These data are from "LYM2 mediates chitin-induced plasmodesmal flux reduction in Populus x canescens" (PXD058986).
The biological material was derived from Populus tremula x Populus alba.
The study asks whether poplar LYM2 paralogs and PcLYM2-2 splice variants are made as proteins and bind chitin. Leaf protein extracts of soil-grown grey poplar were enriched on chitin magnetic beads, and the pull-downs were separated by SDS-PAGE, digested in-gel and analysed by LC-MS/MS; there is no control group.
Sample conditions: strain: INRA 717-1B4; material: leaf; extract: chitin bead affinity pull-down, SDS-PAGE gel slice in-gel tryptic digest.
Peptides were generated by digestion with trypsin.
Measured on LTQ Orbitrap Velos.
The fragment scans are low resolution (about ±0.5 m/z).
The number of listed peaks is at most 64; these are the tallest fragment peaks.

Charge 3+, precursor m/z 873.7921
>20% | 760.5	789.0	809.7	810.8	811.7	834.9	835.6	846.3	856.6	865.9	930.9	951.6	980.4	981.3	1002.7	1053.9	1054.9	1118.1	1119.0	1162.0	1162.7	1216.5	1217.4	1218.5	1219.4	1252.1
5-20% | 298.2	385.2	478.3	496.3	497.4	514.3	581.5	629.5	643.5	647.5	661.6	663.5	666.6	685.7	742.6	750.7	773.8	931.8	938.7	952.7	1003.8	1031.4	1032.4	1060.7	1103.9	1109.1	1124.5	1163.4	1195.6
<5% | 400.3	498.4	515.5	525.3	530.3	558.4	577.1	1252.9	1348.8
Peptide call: AILSEFVEIPAENRVPSSVSSPVAV and a sodium ion in place of a proton (+21.982 Da), position not fixed by the fragments (confidence 90%)
Peaks accounted for: b3 298.2 | y4 or b4 385.2 | b5-18 496.3 | b5 514.3 | b5 isotope 515.5 | b6-18 643.5 | b12^2 661.6 | b7 760.5 | y16^2 809.7 | b15^2 846.3 | y17^2 865.9 | y18^2 930.9 | y19^2 980.4 | b9 1002.7 | b9 isotope 1003.8 | b19^2 1031.4 | y20^2 1053.9 | b21-18^2 or y21-18^2 1109.1 | y21^2 or b21^2 1118.1 | y22^2 1162.0 | b23^2 1216.5 | y23^2 1218.5 | b24^2 1252.1